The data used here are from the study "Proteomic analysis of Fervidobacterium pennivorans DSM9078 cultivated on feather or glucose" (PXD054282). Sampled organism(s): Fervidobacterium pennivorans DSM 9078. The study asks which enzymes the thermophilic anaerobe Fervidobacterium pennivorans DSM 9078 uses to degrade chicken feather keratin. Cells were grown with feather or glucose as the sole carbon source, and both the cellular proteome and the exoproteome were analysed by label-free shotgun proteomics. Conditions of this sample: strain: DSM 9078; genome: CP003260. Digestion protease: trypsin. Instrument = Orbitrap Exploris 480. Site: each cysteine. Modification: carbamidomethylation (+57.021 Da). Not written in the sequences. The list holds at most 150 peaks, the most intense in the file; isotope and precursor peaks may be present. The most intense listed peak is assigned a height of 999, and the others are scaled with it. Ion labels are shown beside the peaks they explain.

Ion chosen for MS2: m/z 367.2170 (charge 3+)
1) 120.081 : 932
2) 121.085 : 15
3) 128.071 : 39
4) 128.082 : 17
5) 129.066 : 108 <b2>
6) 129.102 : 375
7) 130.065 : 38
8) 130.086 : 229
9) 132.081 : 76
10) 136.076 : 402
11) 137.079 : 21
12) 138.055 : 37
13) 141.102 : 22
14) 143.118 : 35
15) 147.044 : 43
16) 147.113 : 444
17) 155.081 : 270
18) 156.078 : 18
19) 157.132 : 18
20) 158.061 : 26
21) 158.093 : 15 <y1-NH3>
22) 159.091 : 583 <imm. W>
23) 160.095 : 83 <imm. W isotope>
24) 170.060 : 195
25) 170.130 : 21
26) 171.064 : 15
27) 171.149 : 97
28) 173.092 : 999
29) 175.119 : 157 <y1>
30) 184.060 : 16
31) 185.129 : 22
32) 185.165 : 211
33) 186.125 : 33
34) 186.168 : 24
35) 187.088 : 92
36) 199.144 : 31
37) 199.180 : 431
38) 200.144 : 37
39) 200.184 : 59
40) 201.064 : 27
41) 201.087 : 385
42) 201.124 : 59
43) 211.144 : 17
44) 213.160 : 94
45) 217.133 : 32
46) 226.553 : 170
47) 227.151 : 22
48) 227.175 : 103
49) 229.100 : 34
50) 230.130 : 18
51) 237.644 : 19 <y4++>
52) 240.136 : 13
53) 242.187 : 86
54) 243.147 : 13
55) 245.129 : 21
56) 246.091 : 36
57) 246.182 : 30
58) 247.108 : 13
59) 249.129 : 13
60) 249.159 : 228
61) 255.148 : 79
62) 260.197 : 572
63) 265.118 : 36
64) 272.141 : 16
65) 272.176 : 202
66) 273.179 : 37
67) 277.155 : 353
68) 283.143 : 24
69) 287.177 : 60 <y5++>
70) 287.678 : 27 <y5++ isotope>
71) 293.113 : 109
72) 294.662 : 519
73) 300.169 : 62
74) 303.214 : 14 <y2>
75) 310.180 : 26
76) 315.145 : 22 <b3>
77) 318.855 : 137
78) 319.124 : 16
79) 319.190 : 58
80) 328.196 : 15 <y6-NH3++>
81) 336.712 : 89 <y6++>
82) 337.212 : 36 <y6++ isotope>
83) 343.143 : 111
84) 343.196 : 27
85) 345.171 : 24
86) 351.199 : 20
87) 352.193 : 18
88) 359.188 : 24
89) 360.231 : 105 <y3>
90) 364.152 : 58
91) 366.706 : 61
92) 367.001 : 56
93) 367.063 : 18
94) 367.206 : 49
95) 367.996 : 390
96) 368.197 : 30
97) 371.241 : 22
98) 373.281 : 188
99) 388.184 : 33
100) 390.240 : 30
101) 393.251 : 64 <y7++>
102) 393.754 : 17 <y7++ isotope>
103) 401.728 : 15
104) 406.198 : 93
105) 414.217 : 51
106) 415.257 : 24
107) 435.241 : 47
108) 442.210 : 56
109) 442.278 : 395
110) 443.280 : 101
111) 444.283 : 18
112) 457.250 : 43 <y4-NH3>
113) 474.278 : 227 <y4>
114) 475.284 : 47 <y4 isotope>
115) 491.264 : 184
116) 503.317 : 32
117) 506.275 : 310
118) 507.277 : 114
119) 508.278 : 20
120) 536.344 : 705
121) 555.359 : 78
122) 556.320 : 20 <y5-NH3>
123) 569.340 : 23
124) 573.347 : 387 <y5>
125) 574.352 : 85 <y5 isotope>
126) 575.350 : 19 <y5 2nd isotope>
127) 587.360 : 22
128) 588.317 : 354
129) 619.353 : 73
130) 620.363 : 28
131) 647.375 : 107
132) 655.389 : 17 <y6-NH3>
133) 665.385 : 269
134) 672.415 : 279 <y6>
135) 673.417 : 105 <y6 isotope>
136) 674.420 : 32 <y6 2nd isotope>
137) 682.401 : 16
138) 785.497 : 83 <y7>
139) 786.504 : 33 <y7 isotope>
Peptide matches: {"GAWIVVNGKR": "95%"}
Theoretical neutral mass: 1098.6298 Da; Matched intensity: 17%; Bond coverage: 8 of 9; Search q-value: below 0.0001